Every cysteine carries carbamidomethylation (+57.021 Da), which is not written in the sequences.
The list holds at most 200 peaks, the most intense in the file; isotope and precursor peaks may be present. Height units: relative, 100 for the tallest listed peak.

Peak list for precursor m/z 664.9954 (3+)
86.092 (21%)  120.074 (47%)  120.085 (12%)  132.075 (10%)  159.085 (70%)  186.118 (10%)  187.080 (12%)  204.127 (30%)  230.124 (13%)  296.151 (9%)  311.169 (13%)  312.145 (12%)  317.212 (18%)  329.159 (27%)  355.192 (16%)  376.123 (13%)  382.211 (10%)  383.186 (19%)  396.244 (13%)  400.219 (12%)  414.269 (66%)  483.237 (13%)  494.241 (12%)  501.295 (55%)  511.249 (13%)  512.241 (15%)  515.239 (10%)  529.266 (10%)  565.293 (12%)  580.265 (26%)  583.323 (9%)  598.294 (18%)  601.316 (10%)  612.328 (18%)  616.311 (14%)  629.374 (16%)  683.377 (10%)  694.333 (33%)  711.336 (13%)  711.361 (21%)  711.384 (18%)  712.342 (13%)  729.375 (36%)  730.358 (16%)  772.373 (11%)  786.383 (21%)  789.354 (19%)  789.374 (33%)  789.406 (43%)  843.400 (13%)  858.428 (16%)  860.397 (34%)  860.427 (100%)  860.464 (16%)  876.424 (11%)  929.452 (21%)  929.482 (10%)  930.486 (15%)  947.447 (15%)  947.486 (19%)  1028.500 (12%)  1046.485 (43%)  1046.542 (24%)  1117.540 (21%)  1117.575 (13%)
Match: QSLAESLFAWACQSPLGK
Conf.: very high, 99%
Mods: only the fixed ones; Elemental formula: C89H137N23O27S; Precursor mass error: -6.6 ppm; Explained intensity: 46%; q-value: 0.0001; Source protein: Nuclear pore complex protein Nup205 (NUP205, Q92621); Protein positions: 226-243; Neutral mass: 1991.964 Da
Labelled peaks: 311.169 = b3-H2O+; 317.212 = y3+; 329.159 = AWA internal; 382.211 = b4-H2O+; 383.186 = b4-NH3+; 400.219 = b4+; 414.269 = y4+; 501.295 = y5+; 511.249 = b5-H2O+; 512.241 = b5-NH3+; 515.239 = y9-NH3++; 529.266 = b5+; 598.294 = b6-H2O+; 612.328 = y6-NH3+; 629.374 = y6+; 711.361 = b7-H2O+; 712.342 = b7-NH3+; 729.375 = b7+; 772.373 = y7-NH3+; 789.406 = y7+; 843.400 = y8-NH3+; 858.428 = b8-H2O+; 860.427 = y8+; 929.482 = b9-H2O+; 947.486 = b9+; 1028.500 = y9-H2O+; 1117.540 = y10+

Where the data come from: Sample: Homo sapiens. Sample conditions: strain: 201B7 induced pluripotent stem cell line (passage 32); material: cell lysate tryptic digest. Enzyme: trypsin. Acquisition was done on TripleTOF 5600.